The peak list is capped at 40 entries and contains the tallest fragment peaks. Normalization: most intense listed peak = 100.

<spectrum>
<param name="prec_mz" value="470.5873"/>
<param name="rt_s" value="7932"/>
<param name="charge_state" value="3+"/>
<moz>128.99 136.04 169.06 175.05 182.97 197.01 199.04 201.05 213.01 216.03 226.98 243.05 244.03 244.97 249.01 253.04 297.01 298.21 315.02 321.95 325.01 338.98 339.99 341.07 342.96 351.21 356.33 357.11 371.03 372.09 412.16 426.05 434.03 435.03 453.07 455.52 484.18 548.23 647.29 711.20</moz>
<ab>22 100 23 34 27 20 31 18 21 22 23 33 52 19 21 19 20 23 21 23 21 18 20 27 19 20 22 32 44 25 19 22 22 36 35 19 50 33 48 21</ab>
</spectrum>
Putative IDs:
1. NEASALLYLLM(ox)R, 0.98
Modified residues: oxidation on M11 | Chemical formula: C62H104N16O19S | Theoretical neutral mass: 1408.7384 Da | Bonds covered: 7 of 11 | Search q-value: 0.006 | Source protein: Dedicator of cytokinesis protein 11 (DOCK11, Q5JSL3) | Protein's organism: Homo sapiens | Stretches of unproven order: N1-E2, S4-L7
Assigned peaks: 136.04 Y immonium; 175.05 y1; 216.03 a2; 226.98 b2-NH3; 244.03 b2; 297.01 b3-H2O; 315.02 b3; 321.95 y2; 341.07 b7-H2O++; 356.33 y5++; 435.03 y3; 548.23 y4; 711.20 y5

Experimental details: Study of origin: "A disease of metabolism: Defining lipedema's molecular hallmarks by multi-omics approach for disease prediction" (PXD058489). Derived from Homo sapiens. The sample: run type: fraction series; material: subcutaneous adipose tissue; fraction: gel slice 1. For digestion, trypsin was used. Instrument | Orbitrap Fusion Lumos. Fragment m/z values are accurate only to about 0.5.